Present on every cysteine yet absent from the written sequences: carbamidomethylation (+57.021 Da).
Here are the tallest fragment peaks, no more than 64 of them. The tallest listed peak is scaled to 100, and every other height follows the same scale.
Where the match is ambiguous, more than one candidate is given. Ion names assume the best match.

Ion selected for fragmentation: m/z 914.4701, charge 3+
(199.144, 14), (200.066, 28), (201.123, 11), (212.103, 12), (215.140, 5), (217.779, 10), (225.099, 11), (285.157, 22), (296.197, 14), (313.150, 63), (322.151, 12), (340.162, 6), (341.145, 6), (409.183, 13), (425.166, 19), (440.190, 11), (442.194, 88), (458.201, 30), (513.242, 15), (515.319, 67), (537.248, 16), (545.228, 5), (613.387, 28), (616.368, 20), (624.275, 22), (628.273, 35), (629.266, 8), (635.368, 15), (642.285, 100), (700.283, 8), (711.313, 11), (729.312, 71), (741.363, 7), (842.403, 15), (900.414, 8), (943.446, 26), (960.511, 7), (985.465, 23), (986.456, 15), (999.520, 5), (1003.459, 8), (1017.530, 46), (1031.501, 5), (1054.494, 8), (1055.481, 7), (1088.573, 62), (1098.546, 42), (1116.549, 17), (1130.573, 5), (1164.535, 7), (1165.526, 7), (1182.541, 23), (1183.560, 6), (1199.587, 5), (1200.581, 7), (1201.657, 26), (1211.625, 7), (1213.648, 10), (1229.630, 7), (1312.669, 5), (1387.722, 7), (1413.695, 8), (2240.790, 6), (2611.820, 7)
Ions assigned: 199.144 is b2, 322.151 is internal PSH, 409.183 is internal SPSH, 440.190 is y4-H2O, 458.201 is y4, 545.228 is y5, 624.275 is y6-H2O, 642.285 is y6, 711.313 is y7-H2O, 729.312 is y7, 842.403 is y8, 943.446 is y9, 985.465 is b11-H2O, 986.456 is b11-NH3, 1003.459 is b11, 1054.494 is y10-NH3, 1098.546 is b12-H2O, 1116.549 is b12, 1182.541 is y11-NH3, 1199.587 is y11, 1200.581 is y11 M+1, 1211.625 is b13-H2O, 1229.630 is b13, 1312.669 is y12, 1413.695 is y13
Suggested sequence: VVSGSGTQEASILVTIQQTLSPSHSQS
Confidence: 99%
Elemental formula: C115H193N33O44 | Monoisotopic mass: 2740.3879 Da | Precursor error: +0.2 ppm | Backbone bonds with an ion: 13 of 26 | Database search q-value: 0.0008 | From protein: Basement membrane-specific heparan sulfate proteoglycan core protein (Hspg2, E9PZ16) | Residues: 2503-2529 | Order not shown by the fragments: S3-S11, H24-S27

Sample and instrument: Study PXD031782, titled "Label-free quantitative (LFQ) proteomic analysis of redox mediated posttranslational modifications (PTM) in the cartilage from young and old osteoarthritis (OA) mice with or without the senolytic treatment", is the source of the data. The sample was taken from Mus musculus. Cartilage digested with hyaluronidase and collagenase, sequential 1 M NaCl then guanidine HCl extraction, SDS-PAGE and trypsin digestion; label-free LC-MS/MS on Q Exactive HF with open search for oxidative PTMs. Experimental condition: strain: C57BL/6; material: knee joint cartilage; health: osteoarthritis (anterior cruciate ligament transection). Enzyme: trypsin. Analysis was carried out on Q Exactive HF.